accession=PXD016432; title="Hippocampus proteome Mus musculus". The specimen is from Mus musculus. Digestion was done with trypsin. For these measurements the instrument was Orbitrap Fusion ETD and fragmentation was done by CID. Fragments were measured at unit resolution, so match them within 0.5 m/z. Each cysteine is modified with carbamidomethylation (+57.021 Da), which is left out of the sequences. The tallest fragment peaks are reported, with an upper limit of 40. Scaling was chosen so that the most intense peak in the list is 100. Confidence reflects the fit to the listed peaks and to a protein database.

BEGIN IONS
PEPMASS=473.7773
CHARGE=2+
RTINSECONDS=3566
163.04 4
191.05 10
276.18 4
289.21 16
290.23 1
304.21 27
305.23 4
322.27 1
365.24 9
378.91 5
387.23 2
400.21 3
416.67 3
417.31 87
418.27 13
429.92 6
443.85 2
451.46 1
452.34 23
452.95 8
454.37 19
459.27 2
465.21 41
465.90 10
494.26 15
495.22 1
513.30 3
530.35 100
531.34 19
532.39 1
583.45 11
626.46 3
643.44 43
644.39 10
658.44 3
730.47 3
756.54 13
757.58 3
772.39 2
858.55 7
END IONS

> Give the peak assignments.
289.21 y2 +NR, 530.35 y4 +IQ, 643.44 y5 +L, 756.54 y6 +I, 378.91 y6^2+, 191.05 b1 +[+43.0058]-F, 304.21 b2 +I, 658.44 b5 +LIQ, 772.39 b6 +N, 400.21 y3-17, 626.46 y5-17, 163.04 a1, 276.18 a2, 417.31 y3 or b3, 465.21 p-18^2+, 531.34 y4 isotope, 644.39 y5 isotope, 757.58 y6 isotope

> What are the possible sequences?
[+43.0058]-FILIQNR
Est. probability: 85%

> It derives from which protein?
AP-2 complex subunit sigma (Ap2s1, P62743), residues 4 to 10.